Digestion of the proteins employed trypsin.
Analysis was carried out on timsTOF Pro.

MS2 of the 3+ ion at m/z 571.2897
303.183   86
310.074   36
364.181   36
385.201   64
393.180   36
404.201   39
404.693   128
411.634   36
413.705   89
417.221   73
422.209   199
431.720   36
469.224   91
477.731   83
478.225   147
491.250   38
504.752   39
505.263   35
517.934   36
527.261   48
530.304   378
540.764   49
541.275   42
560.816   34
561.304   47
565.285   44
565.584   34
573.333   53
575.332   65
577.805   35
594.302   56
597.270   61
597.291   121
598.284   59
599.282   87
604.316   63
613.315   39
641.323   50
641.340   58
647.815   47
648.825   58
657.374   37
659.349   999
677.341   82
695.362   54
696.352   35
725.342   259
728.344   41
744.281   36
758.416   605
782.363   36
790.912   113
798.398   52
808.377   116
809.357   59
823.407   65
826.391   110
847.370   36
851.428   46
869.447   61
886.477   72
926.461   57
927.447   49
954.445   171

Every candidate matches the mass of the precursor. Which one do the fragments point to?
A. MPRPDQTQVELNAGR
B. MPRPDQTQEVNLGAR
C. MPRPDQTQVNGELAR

Answer: A
b and y ions with a match: 15 for A, 12 for B and 12 for C.

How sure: secure
Peaks accounted for: 303.183: y3, 385.201: b3, 404.693: b7-H2O++, 413.705: b7++, 417.221: y4, 477.731: b8++, 527.261: b9++, 530.304: y5, 565.285: precursor-H2O+++, 594.302: int(PRPDQ), 597.291: b5, 641.340: y6-H2O, 659.349: y6, 696.352: b12-H2O++, 725.342: b6, 758.416: y7, 790.912: y14++, 798.398: a7, 808.377: b7-H2O, 809.357: b7-NH3, 826.391: b7, 869.447: y8-NH3, 886.477: y8, 954.445: b8